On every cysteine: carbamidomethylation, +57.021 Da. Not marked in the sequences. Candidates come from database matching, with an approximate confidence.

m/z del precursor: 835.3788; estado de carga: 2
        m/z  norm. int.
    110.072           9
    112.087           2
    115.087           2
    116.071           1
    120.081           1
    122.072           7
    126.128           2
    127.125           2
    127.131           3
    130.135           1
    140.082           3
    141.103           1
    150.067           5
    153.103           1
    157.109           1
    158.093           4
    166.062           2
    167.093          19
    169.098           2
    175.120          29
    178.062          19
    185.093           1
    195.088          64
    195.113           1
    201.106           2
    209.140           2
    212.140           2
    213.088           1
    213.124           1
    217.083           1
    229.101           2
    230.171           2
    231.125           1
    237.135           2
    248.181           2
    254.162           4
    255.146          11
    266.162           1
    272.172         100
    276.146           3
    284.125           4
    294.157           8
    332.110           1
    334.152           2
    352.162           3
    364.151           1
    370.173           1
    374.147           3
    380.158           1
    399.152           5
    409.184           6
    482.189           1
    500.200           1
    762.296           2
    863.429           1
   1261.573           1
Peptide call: no reliable match
Measured neutral mass: 1668.743 Da

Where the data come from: Organism of origin: Mus musculus. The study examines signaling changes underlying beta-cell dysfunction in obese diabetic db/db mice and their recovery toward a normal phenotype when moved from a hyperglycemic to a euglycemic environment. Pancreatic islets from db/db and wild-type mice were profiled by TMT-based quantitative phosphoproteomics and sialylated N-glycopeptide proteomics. Recorded for this sample: strain: C57BL/6J; material: pancreatic islets.